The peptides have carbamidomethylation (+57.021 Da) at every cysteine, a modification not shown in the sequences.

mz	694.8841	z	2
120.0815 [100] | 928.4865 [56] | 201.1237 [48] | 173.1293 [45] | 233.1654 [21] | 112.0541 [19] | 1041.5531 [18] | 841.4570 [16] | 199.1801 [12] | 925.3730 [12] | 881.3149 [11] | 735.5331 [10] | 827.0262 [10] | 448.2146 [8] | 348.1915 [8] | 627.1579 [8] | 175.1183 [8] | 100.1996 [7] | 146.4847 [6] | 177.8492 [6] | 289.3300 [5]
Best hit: SLFLSTLAAYFR - probable
Calculated monoisotopic mass: 1387.7500 Da
Backbone bonds with an ion: 5 of 11
Stretches of unproven order: S1-L2, T6-F11
Peak assignments: {"175.1183": "y1", "841.4570": "y7", "928.4865": "y8", "201.1237": "b2", "348.1915": "b3", "173.1293": "a2", "120.0815": "immonium F"}

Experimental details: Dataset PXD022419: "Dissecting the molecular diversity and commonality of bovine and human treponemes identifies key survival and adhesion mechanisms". The sample: organism: Treponema pedis; material: cell pellet. Digestion was done with trypsin. The instrument in this experiment was Q Exactive.